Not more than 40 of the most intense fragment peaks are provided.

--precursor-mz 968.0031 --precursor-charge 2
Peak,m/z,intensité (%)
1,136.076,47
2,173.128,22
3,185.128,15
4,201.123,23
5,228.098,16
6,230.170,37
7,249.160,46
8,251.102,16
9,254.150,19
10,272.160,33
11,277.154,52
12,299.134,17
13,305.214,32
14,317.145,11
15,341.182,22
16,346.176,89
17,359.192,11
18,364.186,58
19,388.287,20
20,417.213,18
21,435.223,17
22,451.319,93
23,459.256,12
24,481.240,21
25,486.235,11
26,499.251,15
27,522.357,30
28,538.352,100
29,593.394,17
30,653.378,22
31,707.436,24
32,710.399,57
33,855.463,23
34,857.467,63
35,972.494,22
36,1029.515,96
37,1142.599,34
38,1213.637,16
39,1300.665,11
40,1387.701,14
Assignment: LYSIASSAIGDFGDSK(tmtpro)
Probability correct: 0.98
Other candidates: none
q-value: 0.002 | Measured neutral mass: 1933.992 Da | Order taken from the database: L1-Y2, I4-A5
Peak labels: 451.319: y1 | 538.352: y2 | 653.378: y3 | 710.399: y4 | 857.467: y5 | 972.494: y6 | 1029.515: y7 | 1142.599: y8 | 1213.637: y9 | 1300.665: y10 | 1387.701: y11 | 277.154: b2 | 364.186: b3 | 346.176: b3-H2O | 459.256: b4-H2O | 249.160: a2 | 173.128: int SI-CO | 185.128: int IA | 201.123: int SI | 251.102: int YS | 254.150: int SIA-H2O | 272.160: int SIA | 317.145: int ASSA | 359.192: int SIAS | 435.223: int YSIA | 136.076: Imm-Y | 305.214: cleaved tag

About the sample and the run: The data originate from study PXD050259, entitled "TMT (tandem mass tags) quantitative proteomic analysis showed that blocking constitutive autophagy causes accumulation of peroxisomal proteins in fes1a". The analysed material came from Arabidopsis thaliana. Recorded for this sample: material: seedlings; medium: MS solid medium. Protease: trypsin. Measured on Q Exactive HF (HCD).